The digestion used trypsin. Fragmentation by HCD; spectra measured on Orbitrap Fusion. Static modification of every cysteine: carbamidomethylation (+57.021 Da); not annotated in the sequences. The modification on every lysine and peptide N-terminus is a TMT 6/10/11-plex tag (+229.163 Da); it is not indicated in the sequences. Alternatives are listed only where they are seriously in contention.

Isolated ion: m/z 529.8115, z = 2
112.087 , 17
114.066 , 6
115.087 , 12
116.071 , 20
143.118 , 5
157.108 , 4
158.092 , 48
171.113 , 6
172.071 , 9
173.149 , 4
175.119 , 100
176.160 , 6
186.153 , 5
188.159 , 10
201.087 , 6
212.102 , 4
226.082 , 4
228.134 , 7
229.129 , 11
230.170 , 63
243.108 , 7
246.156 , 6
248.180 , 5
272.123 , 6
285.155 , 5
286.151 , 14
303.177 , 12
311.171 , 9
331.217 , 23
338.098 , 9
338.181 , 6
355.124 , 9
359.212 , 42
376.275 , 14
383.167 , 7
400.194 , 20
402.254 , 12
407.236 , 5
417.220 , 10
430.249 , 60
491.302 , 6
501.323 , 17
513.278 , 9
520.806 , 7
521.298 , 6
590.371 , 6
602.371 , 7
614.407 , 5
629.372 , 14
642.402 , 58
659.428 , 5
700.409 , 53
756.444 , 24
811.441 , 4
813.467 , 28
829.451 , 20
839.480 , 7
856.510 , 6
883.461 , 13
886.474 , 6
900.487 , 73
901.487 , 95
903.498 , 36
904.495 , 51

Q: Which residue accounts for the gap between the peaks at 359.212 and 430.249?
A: Gap 71.037: alanine (A), residue mass 71.037.

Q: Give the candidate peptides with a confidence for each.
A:
- EAVLNGAR | high

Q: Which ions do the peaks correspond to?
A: R-NH3 immonium 112.09, internal AV-CO 143.12, y1-H2O 157.11, y1-NH3 158.09, internal AV 171.11, internal NG 172.07, y1 175.12, internal LN 228.13, y2-NH3 229.13, tag ion 230.17, internal NGA 243.11, y2 246.16, internal LNG 285.16, y3-NH3 286.15, y3 303.18, a1 331.22, b1 359.21, y4-NH3 400.19, a2 402.25, y4 417.22, b2 430.25, a3 501.32, y5-NH3 513.28, prec-H2O²⁺ 520.81, prec-NH3²⁺ 521.30, a4 614.41, y6 629.37, b4 642.40, y7 700.41, b5 756.44, b6 813.47

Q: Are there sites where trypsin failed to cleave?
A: None were missed.

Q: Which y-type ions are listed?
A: y1, y2, y3, y4, y6 and y7.